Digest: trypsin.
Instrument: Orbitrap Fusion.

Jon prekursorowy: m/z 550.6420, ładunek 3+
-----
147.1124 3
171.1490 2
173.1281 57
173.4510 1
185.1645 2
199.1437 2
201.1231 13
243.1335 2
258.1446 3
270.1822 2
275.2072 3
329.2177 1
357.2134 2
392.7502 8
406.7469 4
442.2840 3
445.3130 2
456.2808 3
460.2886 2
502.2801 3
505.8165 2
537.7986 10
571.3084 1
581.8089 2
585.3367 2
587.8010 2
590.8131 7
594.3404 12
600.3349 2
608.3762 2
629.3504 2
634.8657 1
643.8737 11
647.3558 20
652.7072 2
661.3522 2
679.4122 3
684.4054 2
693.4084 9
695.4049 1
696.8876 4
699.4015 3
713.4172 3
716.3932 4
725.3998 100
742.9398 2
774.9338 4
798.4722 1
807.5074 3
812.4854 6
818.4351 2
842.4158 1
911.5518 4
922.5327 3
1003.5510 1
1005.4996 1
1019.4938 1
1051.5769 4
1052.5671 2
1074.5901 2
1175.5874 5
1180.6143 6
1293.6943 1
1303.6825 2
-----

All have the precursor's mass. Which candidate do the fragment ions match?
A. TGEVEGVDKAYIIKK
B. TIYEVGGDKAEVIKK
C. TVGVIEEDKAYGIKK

The answer is C.

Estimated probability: 0.99
Assignments: 725.3998 = y13^2 | 173.1281 = a2 | 647.3558 = y11^2 | 201.1231 = b2 | 590.8131 = y10^2 | 1180.6143 = y10 | 716.3932 = y13-18^2 | 1051.5769 = y9 | 774.9338 = y14^2 | 696.8876 = y12^2 | 275.2072 = y2 | 922.5327 = y8 | 147.1124 = y1 | 807.5074 = y7 | 258.1446 = b3 | 679.4122 = y6 | 581.8089 = y10-18^2 | 608.3762 = y5 | 243.1335 = int(IE) | 445.3130 = y4 | 270.1822 = int(GVI) | 357.2134 = b4 | 329.2177 = a4 | 1293.6943 = y11